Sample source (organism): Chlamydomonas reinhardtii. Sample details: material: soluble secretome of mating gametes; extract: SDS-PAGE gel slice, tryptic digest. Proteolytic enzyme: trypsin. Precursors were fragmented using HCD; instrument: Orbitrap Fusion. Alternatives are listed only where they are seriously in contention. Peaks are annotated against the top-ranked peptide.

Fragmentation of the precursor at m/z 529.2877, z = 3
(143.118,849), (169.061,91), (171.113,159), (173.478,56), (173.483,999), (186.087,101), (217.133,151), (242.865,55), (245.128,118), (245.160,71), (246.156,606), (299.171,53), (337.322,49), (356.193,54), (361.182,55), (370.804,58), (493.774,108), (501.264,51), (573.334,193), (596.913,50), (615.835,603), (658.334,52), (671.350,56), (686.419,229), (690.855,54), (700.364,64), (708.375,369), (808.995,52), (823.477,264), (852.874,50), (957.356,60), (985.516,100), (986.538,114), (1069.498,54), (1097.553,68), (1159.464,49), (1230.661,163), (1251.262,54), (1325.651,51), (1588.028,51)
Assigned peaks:
246.156	y2
361.182	y3
573.334	y5
686.419	y6
823.477	y7
986.538	y8
493.774	y8^2
1230.661	y10
615.835	y10^2
708.375	y12^2
171.113	b2
356.193	b4
671.350	y11-NH3^2
143.118	a2
186.087	internal GQ
217.133	internal PF-CO
245.128	internal PF
299.171	internal IGQ
658.334	internal PFYHL
Match: GIGQPFYHLLVDAR - confident
Modified residues: none; Calculated mass: 1584.8413 Da; Precursor error: +0.0 ppm; Matched intensity: 66%; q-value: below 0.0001; Protein match: UVR domain-containing protein (CHLRE_02g113700v5, A0A2K3E3A4); Species: Chlamydomonas reinhardtii; Observed mass: 1584.841 Da; Stretches of unproven order: G1-I2, G3-Q4, P5-F6, L10-V11, A13-R14